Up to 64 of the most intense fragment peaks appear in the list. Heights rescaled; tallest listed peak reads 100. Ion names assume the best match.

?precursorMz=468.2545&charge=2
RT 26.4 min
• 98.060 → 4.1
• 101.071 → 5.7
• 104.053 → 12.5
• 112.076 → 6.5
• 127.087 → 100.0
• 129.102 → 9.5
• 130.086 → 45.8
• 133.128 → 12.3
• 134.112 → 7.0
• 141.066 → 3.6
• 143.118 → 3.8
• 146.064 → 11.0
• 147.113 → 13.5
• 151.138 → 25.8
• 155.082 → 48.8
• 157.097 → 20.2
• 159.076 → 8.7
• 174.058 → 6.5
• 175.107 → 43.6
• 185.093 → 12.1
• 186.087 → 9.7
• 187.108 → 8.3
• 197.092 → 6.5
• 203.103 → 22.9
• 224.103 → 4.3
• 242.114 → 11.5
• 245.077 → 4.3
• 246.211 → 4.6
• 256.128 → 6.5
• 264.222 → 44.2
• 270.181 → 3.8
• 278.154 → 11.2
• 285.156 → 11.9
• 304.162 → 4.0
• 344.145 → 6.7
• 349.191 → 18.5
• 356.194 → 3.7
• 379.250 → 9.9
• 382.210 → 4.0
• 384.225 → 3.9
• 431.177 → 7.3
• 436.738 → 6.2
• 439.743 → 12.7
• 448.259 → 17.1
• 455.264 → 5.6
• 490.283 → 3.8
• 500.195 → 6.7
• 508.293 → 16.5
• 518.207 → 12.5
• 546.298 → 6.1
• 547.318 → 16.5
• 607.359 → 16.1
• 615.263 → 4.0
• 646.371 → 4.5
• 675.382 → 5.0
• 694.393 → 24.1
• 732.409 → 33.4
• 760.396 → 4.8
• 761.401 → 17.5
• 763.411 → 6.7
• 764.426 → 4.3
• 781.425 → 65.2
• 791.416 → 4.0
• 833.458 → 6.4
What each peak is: 127.087 is a2; 133.128 is y1-H2O; 134.112 is y1-NH3; 151.138 is y1; 155.082 is b2; 157.097 is int(PS-CO); 185.093 is int(PS); 187.108 is int(SV); 224.103 is b3-H2O; 242.114 is b3; 245.077 is int(ED); 246.211 is y2-H2O; 264.222 is y2; 344.145 is int(VED); 379.250 is y3; 382.210 is y7-H2O++; 431.177 is int(SVED); 439.743 is y8++; 490.283 is y4-H2O; 508.293 is y4; 607.359 is y5; 615.263 is int(PSSVED); 694.393 is y6; 763.411 is y7-H2O; 781.425 is y7
Peptide: GPSSVEDIK(+4.03)
Reliability: very high, 99%
Matched intensity: 53%
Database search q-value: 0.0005
Species: Homo sapiens
Observed mass: 934.494 Da

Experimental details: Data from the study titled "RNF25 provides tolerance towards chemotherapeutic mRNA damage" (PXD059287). This sample is of Homo sapiens origin. Sample conditions: strain: HAP1; material: cells; dose: 5 µM; time: 4 hours; extract: diGly (ubiquitin remnant) peptide enrichment. The proteins were cleaved with trypsin. MS2 spectra: HCD, acquired on Q Exactive Plus.